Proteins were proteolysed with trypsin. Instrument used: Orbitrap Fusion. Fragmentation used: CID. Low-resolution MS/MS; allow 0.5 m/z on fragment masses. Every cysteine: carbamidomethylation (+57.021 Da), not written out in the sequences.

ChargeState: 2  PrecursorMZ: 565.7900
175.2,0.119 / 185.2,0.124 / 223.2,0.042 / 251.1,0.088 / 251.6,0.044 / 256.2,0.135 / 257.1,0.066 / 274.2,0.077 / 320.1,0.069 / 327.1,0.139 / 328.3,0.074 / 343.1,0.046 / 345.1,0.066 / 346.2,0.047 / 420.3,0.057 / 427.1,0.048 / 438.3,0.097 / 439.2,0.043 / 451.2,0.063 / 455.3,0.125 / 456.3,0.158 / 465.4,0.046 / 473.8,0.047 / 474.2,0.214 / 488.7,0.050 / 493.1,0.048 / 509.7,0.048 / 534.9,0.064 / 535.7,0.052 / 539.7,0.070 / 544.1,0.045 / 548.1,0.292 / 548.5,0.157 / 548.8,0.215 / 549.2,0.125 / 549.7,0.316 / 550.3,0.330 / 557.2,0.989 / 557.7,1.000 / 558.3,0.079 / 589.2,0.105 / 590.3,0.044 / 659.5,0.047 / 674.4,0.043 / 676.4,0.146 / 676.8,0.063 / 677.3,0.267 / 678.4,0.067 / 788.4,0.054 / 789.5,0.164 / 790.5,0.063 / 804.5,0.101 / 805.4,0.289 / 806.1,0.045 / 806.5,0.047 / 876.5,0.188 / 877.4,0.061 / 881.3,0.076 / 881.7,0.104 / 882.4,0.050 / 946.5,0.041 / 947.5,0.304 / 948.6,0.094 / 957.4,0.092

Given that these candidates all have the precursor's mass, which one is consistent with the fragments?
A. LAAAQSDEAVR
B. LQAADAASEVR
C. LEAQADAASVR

LAAAQSDEAVR, option A. The number of matched b and y ions is 15 for A, 3 for B and 4 for C.

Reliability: confident, 99%
Labelled peaks: {"175.2": "y1", "274.2": "y2", "345.1": "y3", "474.2": "y4", "589.2": "y5", "676.4": "y6", "804.5": "y7", "946.5": "y9", "473.8": "y9++", "185.2": "b2", "256.2": "b3", "327.1": "b4", "455.3": "b5", "456.3": "y4-H2O", "438.3": "b5-NH3 or y8++", "557.2": "parent-H2O++", "557.7": "parent-NH3++", "590.3": "y5 isotope"}